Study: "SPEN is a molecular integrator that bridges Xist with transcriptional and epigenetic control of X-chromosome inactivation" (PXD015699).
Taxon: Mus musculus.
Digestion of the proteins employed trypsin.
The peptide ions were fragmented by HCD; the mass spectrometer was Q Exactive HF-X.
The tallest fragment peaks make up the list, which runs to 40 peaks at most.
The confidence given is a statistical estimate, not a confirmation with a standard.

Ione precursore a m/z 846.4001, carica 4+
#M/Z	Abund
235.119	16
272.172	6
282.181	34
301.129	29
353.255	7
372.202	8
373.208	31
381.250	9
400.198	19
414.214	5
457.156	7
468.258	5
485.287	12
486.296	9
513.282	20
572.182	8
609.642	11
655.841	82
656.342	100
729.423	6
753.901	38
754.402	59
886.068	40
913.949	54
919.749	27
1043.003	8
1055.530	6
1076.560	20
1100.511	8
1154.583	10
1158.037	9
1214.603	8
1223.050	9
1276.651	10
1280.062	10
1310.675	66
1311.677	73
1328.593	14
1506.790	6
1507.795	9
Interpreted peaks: {"y2": 272.172, "b3": 301.129, "a4": 372.202, "b4": 400.198, "int PDED": 457.156, "a5": 485.287, "y4": 486.296, "b5": 513.282, "int PDEDD": 572.182, "y15³⁺": 609.642, "y6": 729.423, "y22³⁺": 886.068, "y15²⁺": 913.949, "y23³⁺": 919.749, "y17²⁺": 1043.003, "y18²⁺": 1100.511, "y19²⁺": 1158.037, "y21²⁺": 1280.062, "y22²⁺": 1328.593}
Match: GGWVLITPDEDDEEPEEEDQEIKDKTLPR (high)
Calculated mass: 3381.5736 Da | Explained intensity: 34% | Bonds covered: 13 of 28 | From protein: Nuclear exosome regulator NRDE2 (Nrde2, Q80XC6) | Position in protein: 557-585 | Protein's organism: Mus musculus | Measured neutral mass: 3381.571 Da | Order taken from the database: G1-W3, D9-E10, P15-K23, D24-K25, T26-L27, P28-R29
Apparently also in the isolation window: ALPVPHFDTINLPEK/2 at m/z 845.96, with b3 282.181, y3 373.208, b4 381.250, y9 1076.560, y11 1310.675, y13 1506.790